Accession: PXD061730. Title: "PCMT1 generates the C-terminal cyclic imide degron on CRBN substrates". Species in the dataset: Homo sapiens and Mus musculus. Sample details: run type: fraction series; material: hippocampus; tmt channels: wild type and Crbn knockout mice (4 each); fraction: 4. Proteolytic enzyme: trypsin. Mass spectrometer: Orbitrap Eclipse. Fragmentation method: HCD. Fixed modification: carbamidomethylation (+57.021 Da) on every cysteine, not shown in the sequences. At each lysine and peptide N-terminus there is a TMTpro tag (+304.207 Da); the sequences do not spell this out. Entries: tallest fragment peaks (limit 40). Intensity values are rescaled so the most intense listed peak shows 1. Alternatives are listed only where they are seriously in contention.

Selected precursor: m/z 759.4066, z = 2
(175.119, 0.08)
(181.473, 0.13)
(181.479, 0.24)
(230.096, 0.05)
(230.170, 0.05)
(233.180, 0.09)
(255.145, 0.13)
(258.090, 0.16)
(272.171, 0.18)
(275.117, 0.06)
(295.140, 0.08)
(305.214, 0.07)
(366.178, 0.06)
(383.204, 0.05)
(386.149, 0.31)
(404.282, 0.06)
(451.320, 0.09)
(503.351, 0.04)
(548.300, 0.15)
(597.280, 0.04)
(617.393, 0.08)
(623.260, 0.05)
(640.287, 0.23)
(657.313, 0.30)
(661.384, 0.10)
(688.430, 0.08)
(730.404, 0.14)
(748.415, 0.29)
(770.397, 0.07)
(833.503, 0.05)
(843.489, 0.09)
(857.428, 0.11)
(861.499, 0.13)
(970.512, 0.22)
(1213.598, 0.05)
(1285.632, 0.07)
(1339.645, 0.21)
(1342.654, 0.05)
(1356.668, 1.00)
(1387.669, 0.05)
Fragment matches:
- y1 +R, 175.119
- y2 +P, 272.171
- y5 +PCQ, 657.313
- y6 +I, 770.397
- y7 +S, 857.428
- y8 +I, 970.512
- b3 +GGE, 548.300
- b4 +I, 661.384
- b5 +S, 748.415
- b6 +I, 861.499
- y2-NH3, 255.145
- y3-NH3, 383.204
- y5-NH3, 640.287
- b5-H2O, 730.404
- b6-H2O, 843.489
- a6, 833.503
- internal PC-CO, 230.096
- internal PC, 258.090
- internal PCQ, 386.149
- tag ion, 305.214
Interpretation: GGEISIPCQPR
How sure: 99%
Also possible: none close
Monoisotopic mass: 1516.7993 Da | Precursor mass error: -0.4 ppm | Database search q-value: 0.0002 | From protein: Contactin-2 (Cntn2, Q61330) | Residues: 435-445 | Taxon: Mus musculus | Order not shown by the fragments: G1-E3, P7-Q9